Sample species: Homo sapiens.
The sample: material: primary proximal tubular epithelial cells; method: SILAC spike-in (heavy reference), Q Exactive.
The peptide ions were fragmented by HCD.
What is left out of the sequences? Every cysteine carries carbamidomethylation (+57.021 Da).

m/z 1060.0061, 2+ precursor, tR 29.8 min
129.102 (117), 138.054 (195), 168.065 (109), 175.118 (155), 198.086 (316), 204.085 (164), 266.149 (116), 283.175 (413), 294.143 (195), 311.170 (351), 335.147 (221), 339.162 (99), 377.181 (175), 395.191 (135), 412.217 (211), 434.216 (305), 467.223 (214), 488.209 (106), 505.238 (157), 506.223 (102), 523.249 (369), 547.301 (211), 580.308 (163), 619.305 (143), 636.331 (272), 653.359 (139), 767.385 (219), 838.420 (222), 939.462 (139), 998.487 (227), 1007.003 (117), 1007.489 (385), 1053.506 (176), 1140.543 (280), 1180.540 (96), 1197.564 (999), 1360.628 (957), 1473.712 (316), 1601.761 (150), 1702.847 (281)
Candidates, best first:
1. [Acetyl]-M[Oxidation]NLTQLYGSNTAGYIVCR: almost certain
Chemical formula: C90H143N25O30S2 | Theoretical neutral mass: 2117.9874 Da | Error: +4.8 ppm | Intensity explained: 46% | Backbone bonds with an ion: 13 of 17 | From protein: Nuclear pore complex protein Nup160 (NUP160, Q12769) | Protein positions: 701-718 | Organism: Homo sapiens | Neutral mass: 2117.998 Da
Matched peaks:
175.118: y1
335.147: y2
434.216: y3
547.301: y4
767.385: y6
838.420: y7
939.462: y8
1053.506: y9
1140.543: y10
1180.540: b10
1197.564: y11
1360.628: y12
1473.712: y13
1601.761: y14